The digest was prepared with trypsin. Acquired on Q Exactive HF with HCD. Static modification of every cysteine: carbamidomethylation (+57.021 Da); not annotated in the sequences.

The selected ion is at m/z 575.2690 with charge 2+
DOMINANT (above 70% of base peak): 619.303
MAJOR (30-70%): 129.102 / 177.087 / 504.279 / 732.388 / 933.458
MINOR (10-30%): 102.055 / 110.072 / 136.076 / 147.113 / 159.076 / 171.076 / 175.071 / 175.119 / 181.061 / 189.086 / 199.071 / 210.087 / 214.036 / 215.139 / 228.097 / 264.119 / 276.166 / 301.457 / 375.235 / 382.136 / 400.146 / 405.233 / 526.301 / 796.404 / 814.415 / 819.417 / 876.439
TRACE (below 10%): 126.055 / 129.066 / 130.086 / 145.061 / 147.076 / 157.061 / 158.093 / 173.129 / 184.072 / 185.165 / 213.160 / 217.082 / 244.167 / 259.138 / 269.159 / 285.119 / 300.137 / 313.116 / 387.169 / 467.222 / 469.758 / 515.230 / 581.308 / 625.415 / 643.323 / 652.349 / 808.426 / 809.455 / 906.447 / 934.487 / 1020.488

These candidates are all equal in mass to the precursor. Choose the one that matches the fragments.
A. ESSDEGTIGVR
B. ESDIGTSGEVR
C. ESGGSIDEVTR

C; ESGGSIDEVTR.

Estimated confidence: high, 90%
What each peak is: 102.055 is a(1) | 145.061 is int SG | 158.093 is y(1)-NH3 | 175.119 is y(1) | 189.086 is a(2) | 199.071 is b(2)-H2O | 217.082 is b(2) | 259.138 is y(2)-NH3 | 276.166 is y(2) | 313.116 is b(4)-H2O | 375.235 is y(3) | 400.146 is b(5)-H2O | 504.279 is y(4) | 619.303 is y(5) | 732.388 is y(6) | 819.417 is y(7) | 876.439 is y(8) | 933.458 is y(9) | 1020.488 is y(10)